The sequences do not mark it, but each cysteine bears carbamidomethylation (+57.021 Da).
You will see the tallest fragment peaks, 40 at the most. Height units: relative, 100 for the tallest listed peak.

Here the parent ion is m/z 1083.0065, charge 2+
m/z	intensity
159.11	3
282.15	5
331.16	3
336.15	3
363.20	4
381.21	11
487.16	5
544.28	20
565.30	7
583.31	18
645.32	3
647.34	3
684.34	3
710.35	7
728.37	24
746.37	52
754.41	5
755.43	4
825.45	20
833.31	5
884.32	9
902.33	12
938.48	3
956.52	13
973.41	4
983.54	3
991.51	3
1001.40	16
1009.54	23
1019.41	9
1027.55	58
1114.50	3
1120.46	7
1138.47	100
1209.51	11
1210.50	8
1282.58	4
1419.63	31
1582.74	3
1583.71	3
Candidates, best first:
#1 TTPPSVYPLAPGCGDTTGSSVT (prob. 60%)
Precursor neutral mass: 2163.998 Da
Ions assigned:
282.15 → b3-18
331.16 → int GSSV
381.21 → int PPSV
487.16 → int PGCGD
544.28 → int PPSVY
565.30 → b6-18
583.31 → b6
728.37 → b7-18
746.37 → b7
956.52 → b9
1009.54 → b10-18
1027.55 → b10
1120.46 → y12-18
1138.47 → y12
1209.51 → y13

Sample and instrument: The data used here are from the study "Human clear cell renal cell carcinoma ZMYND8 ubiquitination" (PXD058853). The sample was taken from Homo sapiens. The study asks how the ubiquitin ligase adaptor SPOP modifies ZMYND8 in clear cell renal cell carcinoma and drives mTOR inhibitor resistance. For this dataset, tagged ZMYND8 was co-expressed with ubiquitin and SPOP in 293T cells and immunopurified (anti-HA or anti-Flag) to map ubiquitination sites. Sample details: strain: HEK293T; material: cell lysate immunoprecipitate; genotype: overexpression of tagged ZMYND8, ubiquitin and SPOP. The proteins underwent trypsin digestion. Measurements were performed with LTQ Orbitrap Elite as the instrument. Peaks come from MaxQuant's processed lists, in which most multiply charged fragments are given as 1+.